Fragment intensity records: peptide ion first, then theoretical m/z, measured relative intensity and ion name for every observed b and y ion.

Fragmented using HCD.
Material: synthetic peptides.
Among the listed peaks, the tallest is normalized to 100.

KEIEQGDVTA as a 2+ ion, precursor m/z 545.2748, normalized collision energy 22
> 191.103=64 (y2)
> 290.171=3 (y3)
> 371.229=7 (b3)
> 400.693=5 (b7²⁺)
> 450.227=12 (b8²⁺)
> 462.219=4 (y5)
> 500.271=8 (b4)
> 500.751=82 (b9²⁺)
> 590.278=5 (y6)
> 628.330=9 (b5)
> 685.352=2 (b6)
> 719.321=3 (y7)
> 800.378=22 (b7)
> 899.447=100 (b8)
> 1000.495=10 (b9)

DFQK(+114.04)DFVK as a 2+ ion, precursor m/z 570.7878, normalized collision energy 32
> 147.113=68 (y1)
> 246.181=22 (y2)
> 263.103=38 (b2)
> 391.161=11 (b3)
> 393.250=31 (y3)
> 439.740=10 (y6²⁺)
> 508.277=52 (y4)
> 513.274=21 (y7²⁺)
> 633.299=9 (b4)
> 748.326=3 (b5)
> 750.414=100 (y5)
> 878.473=69 (y6)
> 895.394=4 (b6)
> 994.463=4 (b7)
> 1025.542=3 (y7)

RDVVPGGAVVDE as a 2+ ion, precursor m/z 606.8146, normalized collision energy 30
> 148.060=20 (y1)
> 263.087=65 (y2)
> 272.135=2 (b2)
> 341.188=8 (b7²⁺)
> 362.156=15 (y3)
> 371.204=6 (b3)
> 376.706=22 (b8²⁺)
> 426.240=9 (b9²⁺)
> 461.224=3 (y4)
> 470.272=72 (b4)
> 475.775=1 (b10²⁺)
> 589.283=2 (y6)
> 624.346=3 (b6)
> 681.368=15 (b7)
> 743.357=30 (y8)
> 752.405=98 (b8)
> 842.425=1 (y9)
> 851.473=100 (b9)
> 950.542=43 (b10)
> 1065.569=11 (b11)

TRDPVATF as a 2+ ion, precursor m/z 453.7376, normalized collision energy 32
> 166.086=86 (y1)
> 235.622=2 (b4²⁺)
> 258.156=7 (b2)
> 267.134=47 (y2)
> 285.156=2 (b5²⁺)
> 371.198=2 (b7²⁺)
> 373.183=41 (b3)
> 470.236=18 (b4)
> 569.304=68 (b5)
> 640.341=100 (b6)
> 741.389=29 (b7)

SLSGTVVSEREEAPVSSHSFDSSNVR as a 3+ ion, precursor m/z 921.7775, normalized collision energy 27
> 201.123=33 (b2)
> 524.744=33 (y9²⁺)
> 562.294=33 (y5)
> 611.776=67 (y11²⁺)
> 709.837=100 (y13²⁺)
> 745.355=33 (y14²⁺)
> 824.390=67 (y7)
> 911.422=100 (y8)
> 926.955=33 (b18²⁺)
> 970.471=33 (b19²⁺)
> 1048.481=33 (y9)
> 1060.486=67 (y19²⁺)
> 1101.519=67 (b21²⁺)
> 1110.020=100 (y20²⁺)
> 1159.554=33 (y21²⁺)
> 1282.105=100 (y24²⁺)
> 1345.659=67 (b13)

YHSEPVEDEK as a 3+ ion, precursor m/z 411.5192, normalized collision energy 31
> 147.113=39 (y1)
> 276.155=77 (y2)
> 301.130=91 (b2)
> 307.632=21 (b5²⁺)
> 358.677=8 (y6²⁺)
> 388.162=27 (b3)
> 391.182=30 (y3)
> 517.204=100 (b4)
> 520.225=98 (y4)
> 614.257=26 (b5)
> 619.293=18 (y5)

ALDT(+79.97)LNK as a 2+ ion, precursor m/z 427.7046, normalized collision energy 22
> 147.113=6 (y1)
> 185.128=36 (b2)
> 261.156=7 (y2)
> 300.155=5 (b3)
> 374.240=5 (y3)
> 392.186=20 (y6²⁺)
> 555.254=4 (y4)
> 670.281=100 (y5)
> 708.296=1 (b6)
> 783.365=15 (y6)

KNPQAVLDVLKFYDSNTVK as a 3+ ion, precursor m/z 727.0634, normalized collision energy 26
> 147.113=8 (y1)
> 243.145=11 (b2)
> 246.181=4 (y2)
> 347.229=3 (y3)
> 461.272=2 (y4)
> 487.235=2 (y8²⁺)
> 548.304=15 (y5)
> 551.282=2 (y9²⁺)
> 603.864=28 (b11²⁺)
> 607.824=1 (y10²⁺)
> 663.331=21 (y6)
> 677.398=14 (b12²⁺)
> 714.872=5 (y12²⁺)
> 758.930=5 (b13²⁺)
> 816.443=7 (b14²⁺)
> 826.394=60 (y7)
> 916.981=2 (b16²⁺)
> 967.505=4 (b17²⁺)
> 969.023=2 (y17²⁺)
> 973.463=100 (y8)
> 1017.039=4 (b18²⁺)
> 1026.044=6 (y18²⁺)
> 1206.720=2 (b11)

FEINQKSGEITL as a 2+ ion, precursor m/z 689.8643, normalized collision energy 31
> 132.102=15 (y1)
> 233.150=83 (y2)
> 277.118=100 (b2)
> 346.234=2 (y3)
> 390.202=10 (b3)
> 504.245=7 (b4)
> 517.251=7 (b9²⁺)
> 573.793=1 (b10²⁺)
> 616.330=9 (y11²⁺)
> 619.330=1 (y6)
> 624.317=4 (b11²⁺)
> 632.304=13 (b5)
> 747.425=16 (y7)
> 760.399=5 (b6)
> 847.431=5 (b7)
> 875.483=6 (y8)
> 904.452=3 (b8)
> 989.526=20 (y9)
> 1033.495=39 (b9)
> 1102.610=16 (y10)
> 1146.579=13 (b10)
> 1231.653=2 (y11)
> 1247.627=2 (b11)

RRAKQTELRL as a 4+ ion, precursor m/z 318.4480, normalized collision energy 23
> 132.102=3 (y1)
> 214.138=6 (b5³⁺)
> 247.821=6 (b6³⁺)
> 256.674=17 (b4²⁺)
> 288.203=32 (y2)
> 290.835=8 (b7³⁺)
> 320.704=27 (b5²⁺)
> 371.228=12 (b6²⁺)
> 380.563=10 (b9³⁺)
> 401.287=100 (y3)
> 435.749=11 (b7²⁺)
> 530.330=33 (y4)
> 631.377=10 (y5)

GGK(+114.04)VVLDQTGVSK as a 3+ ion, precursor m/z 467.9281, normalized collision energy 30
> 115.050=12 (b2)
> 147.113=13 (y1)
> 228.632=2 (b4²⁺)
> 234.145=42 (y2)
> 246.145=3 (y5²⁺)
> 278.166=5 (b5²⁺)
> 310.174=3 (y6²⁺)
> 333.213=8 (y3)
> 334.708=2 (b6²⁺)
> 357.188=45 (b3)
> 367.688=3 (y7²⁺)
> 390.235=43 (y4)
> 392.222=4 (b7²⁺)
> 424.230=7 (y8²⁺)
> 456.257=73 (b4)
> 491.282=67 (y5)
> 555.325=89 (b5)
> 619.341=39 (y6)
> 644.367=9 (y11²⁺)
> 668.409=16 (b6)
> 734.368=100 (y7)
> 783.436=8 (b7)
> 847.452=50 (y8)
> 911.495=3 (b8)
> 946.520=7 (y9)
> 1045.589=2 (y10)

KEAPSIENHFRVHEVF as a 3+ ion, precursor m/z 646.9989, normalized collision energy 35
> 166.086=100 (y1)
> 258.145=35 (b2)
> 265.155=38 (y2)
> 329.182=65 (b3)
> 503.751=15 (b9²⁺)
> 513.267=15 (b5)
> 531.256=27 (y4)
> 535.780=15 (y8²⁺)
> 592.802=19 (y9²⁺)
> 626.351=15 (b6)
> 655.336=19 (b11²⁺)
> 704.870=12 (b12²⁺)
> 755.393=15 (b7)
> 757.381=23 (y12²⁺)
> 773.400=31 (b13²⁺)
> 786.426=42 (y6)
> 805.907=92 (y13²⁺)
> 837.921=35 (b14²⁺)
> 841.426=50 (y14²⁺)
> 869.436=12 (b8)
> 905.947=15 (y15²⁺)
> 933.494=69 (y7)
> 1070.553=38 (y8)
> 1184.596=27 (y9)
> 1313.639=31 (y10)

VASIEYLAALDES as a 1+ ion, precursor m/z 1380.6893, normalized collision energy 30
> 171.113=15 (b2)
> 258.145=28 (b3)
> 371.229=23 (b4)
> 500.271=70 (b5)
> 534.241=12 (y5)
> 605.278=8 (y6)
> 663.335=100 (b6)
> 776.419=80 (b7)
> 847.456=81 (b8)
> 881.425=8 (y8)